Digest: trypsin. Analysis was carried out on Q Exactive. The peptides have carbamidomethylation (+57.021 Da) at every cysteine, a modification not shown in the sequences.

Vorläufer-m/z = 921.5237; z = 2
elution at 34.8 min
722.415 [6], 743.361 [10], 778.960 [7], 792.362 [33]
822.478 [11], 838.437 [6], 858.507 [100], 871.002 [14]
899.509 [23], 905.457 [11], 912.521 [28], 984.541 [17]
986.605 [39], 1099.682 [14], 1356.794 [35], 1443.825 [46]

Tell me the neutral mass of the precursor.
1841.033 Da, found by subtracting 1.00728 from the m/z and multiplying the difference by 2.

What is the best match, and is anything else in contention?
TPSLSEQLKPLSATTLR [0.99]

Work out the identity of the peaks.
y(8) at 858.51 | y(9) at 986.61 | y(10) at 1099.68 | y(12) at 1356.79 | y(13) at 1443.83 | y(13)++ at 722.42 | y(14)++ at 778.96 | y(15)++ at 822.48 | y(16)++ at 871.00 | b(7) at 743.36 | b(9) at 984.54 | b(8)-H2O at 838.44 | precursor-H2O++ at 912.52

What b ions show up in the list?
b7 and b9.

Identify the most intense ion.
The peak at m/z 858.507 is y(8): the last 8 residues (PLSATTLR), charge 1+.